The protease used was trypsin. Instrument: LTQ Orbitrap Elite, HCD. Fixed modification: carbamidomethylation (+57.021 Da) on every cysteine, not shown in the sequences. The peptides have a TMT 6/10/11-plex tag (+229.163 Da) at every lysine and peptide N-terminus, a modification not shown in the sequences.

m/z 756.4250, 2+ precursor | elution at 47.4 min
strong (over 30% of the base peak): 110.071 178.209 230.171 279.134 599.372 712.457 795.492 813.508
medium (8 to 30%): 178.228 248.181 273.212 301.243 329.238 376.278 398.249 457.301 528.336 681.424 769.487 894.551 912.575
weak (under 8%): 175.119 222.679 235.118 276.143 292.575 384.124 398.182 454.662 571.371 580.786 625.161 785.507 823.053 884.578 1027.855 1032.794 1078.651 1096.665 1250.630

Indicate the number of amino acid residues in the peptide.
Residues: 12.

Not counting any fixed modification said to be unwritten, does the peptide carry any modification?
No modifications to list.

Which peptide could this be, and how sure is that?
VQAALTVPSHPY [0.99]

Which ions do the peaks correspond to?
immonium H: 110.071
intact tag: 230.171
internal-HP: 235.118
y2: 279.134
a1: 301.243
b1: 329.238
y3-H2O: 398.182
b2: 457.301
b3: 528.336
b4: 599.372
b5: 712.457
a6: 785.507
b6-H2O: 795.492
b6: 813.508
a7: 884.578
b7-H2O: 894.551
b7: 912.575
b9-H2O: 1078.651
b9: 1096.665

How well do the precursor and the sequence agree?
Calculated m/z: 756.4246; error: +0.5 ppm.

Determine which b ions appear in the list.
b1, b2, b3, b4, b5, b6, b7 and b9.